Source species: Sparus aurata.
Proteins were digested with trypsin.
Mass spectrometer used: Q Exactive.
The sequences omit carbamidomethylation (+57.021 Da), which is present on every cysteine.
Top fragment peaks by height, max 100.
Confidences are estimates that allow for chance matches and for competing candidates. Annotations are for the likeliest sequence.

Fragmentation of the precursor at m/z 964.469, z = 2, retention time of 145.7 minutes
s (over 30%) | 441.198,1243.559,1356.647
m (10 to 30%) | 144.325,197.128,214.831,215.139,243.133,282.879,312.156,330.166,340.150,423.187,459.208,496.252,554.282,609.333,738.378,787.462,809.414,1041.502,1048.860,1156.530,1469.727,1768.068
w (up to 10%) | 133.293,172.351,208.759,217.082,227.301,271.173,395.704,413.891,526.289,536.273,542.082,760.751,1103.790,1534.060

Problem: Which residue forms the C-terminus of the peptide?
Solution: Residue: arginine (R).

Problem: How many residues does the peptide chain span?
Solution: Residue count: 17.

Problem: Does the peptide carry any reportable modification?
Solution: No modifications to list.

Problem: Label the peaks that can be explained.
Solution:
496.25 y4
609.33 y5
738.38 y6
809.41 y7
1041.50 y9
1156.53 y10
1243.56 y11
1356.65 y12
1469.73 y13
243.13 b2
459.21 b4
340.15 b3-H2O
441.20 b4-H2O
554.28 b5-H2O
215.14 a2
330.17 a3
217.08 internal DT

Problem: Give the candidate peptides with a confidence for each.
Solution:
* ELDTLISDTMAELGTYR - 99%